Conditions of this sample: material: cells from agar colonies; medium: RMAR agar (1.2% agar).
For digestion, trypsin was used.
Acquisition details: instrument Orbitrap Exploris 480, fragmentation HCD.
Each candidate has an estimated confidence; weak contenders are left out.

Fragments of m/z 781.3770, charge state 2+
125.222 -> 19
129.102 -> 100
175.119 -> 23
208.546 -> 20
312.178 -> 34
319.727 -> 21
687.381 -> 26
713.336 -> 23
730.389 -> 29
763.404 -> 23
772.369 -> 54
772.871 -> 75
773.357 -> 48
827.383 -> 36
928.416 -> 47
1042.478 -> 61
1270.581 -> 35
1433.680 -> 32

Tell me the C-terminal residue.
Arginine (R).

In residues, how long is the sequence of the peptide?
The peptide is 13 residues long.

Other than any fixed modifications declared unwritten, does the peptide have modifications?
None to report.

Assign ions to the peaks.
175.119,y1
312.178,y2
713.336,y6
827.383,y7
928.416,y8
1042.478,y9
1270.581,y11
772.369,p-H2O^2
772.871,p-NH3^2

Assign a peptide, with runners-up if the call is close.
1. KYDLNTNTNGEHR | 99%

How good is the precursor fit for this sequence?
The deviation from the calculated m/z of 781.3713 is +7.3 ppm.

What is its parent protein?
Na(+)-translocating NADH-quinone reductase subunit A (nqrA, F0RB65, Cellulophaga lytica), residues 362 to 374.

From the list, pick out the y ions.
y1, y2, y6, y7, y8, y9 and y11.

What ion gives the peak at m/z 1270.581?
m/z 1270.581 corresponds to y11, i.e. the last 11 residues (DLNTNTNGEHR), charge 1+.